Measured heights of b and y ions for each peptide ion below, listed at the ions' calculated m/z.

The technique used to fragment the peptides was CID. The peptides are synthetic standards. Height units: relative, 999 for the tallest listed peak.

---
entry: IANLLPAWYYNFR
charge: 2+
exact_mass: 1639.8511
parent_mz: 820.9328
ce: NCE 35
peakList:
- [299.171, 38, "b3"]
- [322.187, 6, "y2"]
- [412.255, 86, "b4"]
- [436.230, 11, "y3"]
- [510.240, 1, "y7(2+)"]
- [525.340, 245, "b5"]
- [558.767, 4, "y8(2+)"]
- [599.294, 24, "y4"]
- [615.309, 7, "y9(2+)"]
- [622.392, 7, "b6"]
- [671.851, 1, "y10(2+)"]
- [693.429, 12, "b7"]
- [728.872, 11, "y11(2+)"]
- [762.357, 43, "y5"]
- [764.391, 3, "y12(2+)"]
- [879.509, 14, "b8"]
- [948.436, 27, "y6"]
- [1019.473, 15, "y7"]
- [1042.572, 11, "b9"]
- [1116.526, 999, "y8"]
- [1205.635, 10, "b10"]
- [1229.610, 66, "y9"]
- [1319.678, 5, "b11"]
- [1342.694, 5, "y10"]
- [1456.737, 3, "y11"]
- [1466.747, 3, "b12"]
- [1527.774, 1, "y12"]

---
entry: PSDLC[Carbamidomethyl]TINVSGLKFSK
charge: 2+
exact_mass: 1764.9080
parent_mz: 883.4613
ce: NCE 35
peakList:
- [300.119, 101, "b3"]
- [381.213, 128, "y3"]
- [413.203, 80, "b4"]
- [433.261, 16, "y8(2+)"]
- [490.282, 15, "y9(2+)"]
- [509.308, 96, "y4"]
- [573.234, 77, "b5"]
- [597.348, 41, "y11(2+)"]
- [622.392, 50, "y5"]
- [674.281, 49, "b6"]
- [677.363, 58, "y12(2+)"]
- [679.414, 157, "y6"]
- [693.358, 38, "b13(2+)"]
- [766.446, 388, "y7"]
- [787.365, 127, "b7"]
- [791.419, 228, "y14(2+)"]
- [810.409, 118, "b15(2+)"]
- [834.935, 117, "y15(2+)"]
- [865.514, 999, "y8"]
- [901.408, 54, "b8"]
- [979.557, 505, "y9"]
- [1000.477, 128, "b9"]
- [1087.509, 39, "b10"]
- [1092.641, 183, "y10"]
- [1144.530, 60, "b11"]
- [1193.689, 317, "y11"]
- [1257.614, 98, "b12"]
- [1353.719, 292, "y12"]
- [1385.709, 73, "b13"]
- [1466.804, 59, "y13"]
- [1532.778, 32, "b14"]
- [1581.830, 8, "y14"]
- [1619.810, 38, "b15"]

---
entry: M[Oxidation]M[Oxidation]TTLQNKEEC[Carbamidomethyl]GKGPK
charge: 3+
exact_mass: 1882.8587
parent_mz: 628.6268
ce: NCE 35
peakList:
- [215.145, 6, "y4(2+)"]
- [244.166, 9, "y2"]
- [295.078, 126, "b2"]
- [301.187, 47, "y3"]
- [323.671, 11, "y6(2+)"]
- [388.192, 20, "y7(2+)"]
- [396.126, 23, "b3"]
- [429.282, 4, "y4"]
- [452.713, 24, "y8(2+)"]
- [486.303, 27, "y5"]
- [497.173, 23, "b4"]
- [516.761, 57, "y9(2+)"]
- [555.252, 60, "b9(2+)"]
- [573.782, 169, "y10(2+)"]
- [610.258, 42, "b5"]
- [619.773, 82, "b10(2+)"]
- [637.812, 46, "y11(2+)"]
- [646.334, 80, "y6"]
- [694.354, 179, "y12(2+)"]
- [699.789, 10, "b11(2+)"]
- [728.299, 7, "b12(2+)"]
- [738.316, 31, "b6"]
- [744.877, 361, "y13(2+)"]
- [775.377, 91, "y7"]
- [792.347, 41, "b13(2+)"]
- [795.401, 999, "y14(2+)"]
- [820.857, 21, "b14(2+)"]
- [852.359, 19, "b7"]
- [868.919, 127, "y15(2+)"]
- [869.384, 127, "b15(2+)"]
- [904.419, 102, "y8"]
- [980.454, 6, "b8"]
- [1032.514, 16, "y9"]
- [1109.497, 11, "b9"]
- [1146.557, 9, "y10"]
- [1238.539, 4, "b10"]
- [1387.700, 1, "y12"]
- [1398.570, 1, "b11"]